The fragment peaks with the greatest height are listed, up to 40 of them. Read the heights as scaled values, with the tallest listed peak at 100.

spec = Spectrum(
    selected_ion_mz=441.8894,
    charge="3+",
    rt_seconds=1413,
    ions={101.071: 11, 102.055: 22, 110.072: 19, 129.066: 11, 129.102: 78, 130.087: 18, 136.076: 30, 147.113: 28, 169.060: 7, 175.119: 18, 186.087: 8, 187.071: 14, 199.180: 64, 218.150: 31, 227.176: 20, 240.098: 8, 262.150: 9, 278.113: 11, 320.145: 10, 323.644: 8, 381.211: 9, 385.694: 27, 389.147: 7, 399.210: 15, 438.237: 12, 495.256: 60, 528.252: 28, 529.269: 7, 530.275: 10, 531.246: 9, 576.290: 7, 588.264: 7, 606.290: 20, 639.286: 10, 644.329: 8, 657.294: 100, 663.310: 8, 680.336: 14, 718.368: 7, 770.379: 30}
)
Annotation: 101.071 imm. Q; 102.055 imm. E; 129.102 y1-H2O; 130.087 y1-NH3; 136.076 imm. Y; 147.113 y1; 218.150 y2; 278.113 internal GGY; 381.211 y3; 438.237 y4; 495.256 y5; 606.290 y6-NH3; 644.329 b6; 663.310 y7-NH3; 680.336 y7
Likeliest peptide: LKESGEGQGGYAK (0.99)
Mods: none
Molecular formula: C56H90N16O21
Monoisotopic mass: 1322.6466 Da
Bond coverage: 6 of 12
Protein match: NAD(P) transhydrogenase, mitochondrial (Nnt, Q61941)
Species: Mus musculus

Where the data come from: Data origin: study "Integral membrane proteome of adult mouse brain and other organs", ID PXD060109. The sample was taken from Mus musculus. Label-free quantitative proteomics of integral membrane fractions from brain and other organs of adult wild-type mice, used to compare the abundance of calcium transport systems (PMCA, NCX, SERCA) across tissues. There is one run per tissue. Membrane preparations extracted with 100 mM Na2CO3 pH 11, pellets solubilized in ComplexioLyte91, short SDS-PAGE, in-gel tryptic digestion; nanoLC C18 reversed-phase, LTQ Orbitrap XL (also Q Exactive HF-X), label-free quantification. The sample: genotype: wild type; material: heart; extract: integral membrane fraction (carbonate-extracted); time: adult. Cleavage enzyme: trypsin.